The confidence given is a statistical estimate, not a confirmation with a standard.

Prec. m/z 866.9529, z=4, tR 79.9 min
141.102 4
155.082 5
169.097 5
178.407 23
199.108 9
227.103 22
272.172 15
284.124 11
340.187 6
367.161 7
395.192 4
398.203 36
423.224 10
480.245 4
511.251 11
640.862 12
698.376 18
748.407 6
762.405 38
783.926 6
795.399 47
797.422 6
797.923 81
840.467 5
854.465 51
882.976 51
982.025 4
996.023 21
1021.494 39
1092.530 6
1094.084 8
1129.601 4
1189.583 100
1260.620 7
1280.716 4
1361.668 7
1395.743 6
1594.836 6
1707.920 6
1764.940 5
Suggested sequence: (tmtpro)-RETLFTLDDQALGPELTAPAPEPPAEEPR
Estimated probability: 0.99
Error: +0.8 ppm
Share of listed intensity explained: 90%
Bond coverage: 14 of 28
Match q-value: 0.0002
Protein match: Conserved oligomeric Golgi complex subunit 8 (COG8, Q96MW5)
Location: 559-587
Observed mass: 3463.782 Da
Identified fragments:
141.102 4 int. AP-CO
155.082 5 int. GP
169.097 5 int. AP
178.407 23 ?
199.108 9 int. PE-CO
227.103 22 int. PE
272.172 15 y2
284.124 11 int. GPE
340.187 6 int. PEL
367.161 7 ?
395.192 4 int. PAPE
398.203 36 y7²⁺
423.224 10 ?
480.245 4 ?
511.251 11 y9²⁺
640.862 12 b8²⁺
698.376 18 b9²⁺
748.407 6 ?
762.405 38 b10²⁺
783.926 6 ?
795.399 47 y7
797.422 6 ?
797.923 81 b11²⁺
840.467 5 ?
854.465 51 b12²⁺
882.976 51 b13²⁺
982.025 4 ?
996.023 21 b15²⁺
1021.494 39 y9
1092.530 6 y10
1094.084 8 b17-H2O²⁺
1129.601 4 b18-H2O²⁺
1189.583 100 y11
1260.620 7 y12
1280.716 4 b8
1361.668 7 y13
1395.743 6 b9
1594.836 6 b11
1707.920 6 b12
1764.940 5 b13

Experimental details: This one is from Homo sapiens. Conditions of this sample: strain: HCT116; material: cell lysate; extract: soluble fraction after 48-58 °C heat gradient; multiplexed treatments: water control, O-acetyl-ADP-ribose, ADP-ribose, nicotinamide, NAD, AMP (1 mM each). Enzyme: trypsin. Precursors were fragmented using HCD; instrument: Orbitrap Fusion Lumos.